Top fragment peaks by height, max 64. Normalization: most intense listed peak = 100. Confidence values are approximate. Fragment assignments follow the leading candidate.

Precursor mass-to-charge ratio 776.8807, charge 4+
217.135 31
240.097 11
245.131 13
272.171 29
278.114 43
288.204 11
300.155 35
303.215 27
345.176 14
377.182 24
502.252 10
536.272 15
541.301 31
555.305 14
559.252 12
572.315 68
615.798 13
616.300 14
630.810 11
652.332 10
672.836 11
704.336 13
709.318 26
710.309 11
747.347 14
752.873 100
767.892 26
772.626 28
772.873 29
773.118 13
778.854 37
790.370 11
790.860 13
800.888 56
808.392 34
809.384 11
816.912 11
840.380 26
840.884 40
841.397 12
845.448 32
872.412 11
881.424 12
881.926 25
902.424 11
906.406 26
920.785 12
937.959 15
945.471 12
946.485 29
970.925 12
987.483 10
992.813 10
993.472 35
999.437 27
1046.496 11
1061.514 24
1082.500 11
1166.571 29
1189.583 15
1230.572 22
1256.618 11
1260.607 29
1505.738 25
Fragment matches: 303.215 [y2 +RK] | 572.315 [y5 +GPD] | 845.448 [y8 +SSV] | 946.485 [y9 +T] | 1061.514 [y10 +D] | 1189.583 [y11 +Q] | 1260.607 [y12 +A] | 630.810 [y12²⁺] | 704.336 [y13²⁺ +F] | 752.873 [y14²⁺ +P] | 502.252 [y14³⁺] | 816.912 [y15²⁺ +Q] | 881.424 [y16²⁺ +E] | 937.959 [y17²⁺ +L] | 920.785 [y25³⁺] | 992.813 [y27³⁺ +SE] | 345.176 [b3 +KSE] | 541.301 [b5 +PV] | 1230.572 [b11] | 615.798 [b11²⁺] | 800.888 [b14²⁺ +LEQ] | 808.392 [y15-NH3²⁺] | 872.412 [y16-H2O²⁺] | 993.472 [y18-H2O²⁺] | 772.626 [prec-NH3⁴⁺] | 217.135 [PF-CO internal] | 245.131 [PF internal] | 559.252 [PFAQD internal] | 616.300 [b11²⁺ 13C] | 772.873 [prec-NH3⁴⁺ 13C] | 773.118 [prec-NH3⁴⁺ 13C2] | 881.926 [y16²⁺ 13C]
Suggested sequence: KSEPVKEESSELEQPFAQDTSSVGPDRK
Certainty: very high, 99%
PTMs: none
Molecular formula: C131H210N36O51
Error: -0.3 ppm
Bond coverage: 15 of 27
Precursor neutral mass: 3103.494 Da
Order not shown by the fragments: S2-E3, P4-V5, K6-E11, S21-V23, G24-D26, R27-K28

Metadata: Taxon: Homo sapiens. Conditions of this sample: material: peripheral blood mononuclear cell nuclear extract; treatment: none (nuclear proteome); extract: nuclear extract, FASP digest; method: label-free, SAX fractionation; fraction: SAX pH 4. MS/MS fragmentation: HCD.